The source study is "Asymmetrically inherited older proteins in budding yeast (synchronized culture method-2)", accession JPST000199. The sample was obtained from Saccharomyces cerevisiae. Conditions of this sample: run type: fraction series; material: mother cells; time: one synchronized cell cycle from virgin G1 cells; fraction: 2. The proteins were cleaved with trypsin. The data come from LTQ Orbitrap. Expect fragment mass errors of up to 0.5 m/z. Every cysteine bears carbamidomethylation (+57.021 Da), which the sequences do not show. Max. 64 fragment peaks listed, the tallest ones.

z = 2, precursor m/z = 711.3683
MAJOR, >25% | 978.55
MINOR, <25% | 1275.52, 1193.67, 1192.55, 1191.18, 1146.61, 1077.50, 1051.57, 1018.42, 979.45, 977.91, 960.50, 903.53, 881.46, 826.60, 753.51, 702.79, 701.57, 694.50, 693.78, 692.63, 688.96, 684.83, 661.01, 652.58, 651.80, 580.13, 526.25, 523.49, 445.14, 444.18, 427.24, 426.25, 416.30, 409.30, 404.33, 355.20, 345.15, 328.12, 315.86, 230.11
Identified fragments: {"y6": 753.51, "y8 +PQ": 978.55, "y9 +V": 1077.50, "y10 +D": 1192.55, "b2 +TQ": 230.11, "b3 +D": 345.15, "b4 +V": 444.18, "b4-H2O": 426.25, "a4": 416.30, "b4 M+1": 445.14, "y8 M+1": 979.45, "y10 M+1": 1193.67}
Best hit: TQDVPQTELQEK[+6.0201] (confidence 0.99)
Modified residues: a heavy SILAC label on K12
Formula: C53[13C]6H98N16O24
Share of listed intensity explained: 69%
Bond coverage: 4 of 11
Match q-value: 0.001
Species: Saccharomyces cerevisiae